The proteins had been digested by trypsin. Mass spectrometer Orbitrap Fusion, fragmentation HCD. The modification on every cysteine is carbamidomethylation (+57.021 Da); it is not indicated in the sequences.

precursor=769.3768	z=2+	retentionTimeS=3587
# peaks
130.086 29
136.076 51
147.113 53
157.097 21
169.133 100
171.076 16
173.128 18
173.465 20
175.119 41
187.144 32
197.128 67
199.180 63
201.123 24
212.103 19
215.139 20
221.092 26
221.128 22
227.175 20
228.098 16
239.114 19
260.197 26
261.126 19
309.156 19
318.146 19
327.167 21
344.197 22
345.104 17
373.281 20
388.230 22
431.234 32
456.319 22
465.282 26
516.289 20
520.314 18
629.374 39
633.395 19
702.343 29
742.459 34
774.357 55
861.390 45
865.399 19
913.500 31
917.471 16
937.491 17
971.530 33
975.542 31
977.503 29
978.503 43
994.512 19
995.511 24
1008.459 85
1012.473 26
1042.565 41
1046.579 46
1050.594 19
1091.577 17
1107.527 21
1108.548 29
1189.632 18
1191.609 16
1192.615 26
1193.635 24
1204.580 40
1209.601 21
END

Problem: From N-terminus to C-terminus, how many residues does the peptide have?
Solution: A total of 14 residues.

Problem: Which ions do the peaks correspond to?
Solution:
175.119 y1
774.357 y7
861.390 y8
1008.459 y9
1204.580 y11
221.092 b2
431.234 b4
1107.527 b10
344.197 int PVF
136.076 imm Y

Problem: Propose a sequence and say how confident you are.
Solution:
1. YGLPVFSPMDAQGR (99%)

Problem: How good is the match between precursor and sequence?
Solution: Compared with the calculated m/z (769.3770), the error amounts to -0.3 ppm.

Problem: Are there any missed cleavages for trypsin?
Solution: The peptide contains none.

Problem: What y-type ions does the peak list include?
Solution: y1, y7, y8, y9 and y11.

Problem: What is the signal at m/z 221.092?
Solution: The ion b2 gives the peak at m/z 221.092; it corresponds to the first 2 residues (YG), charge 1+.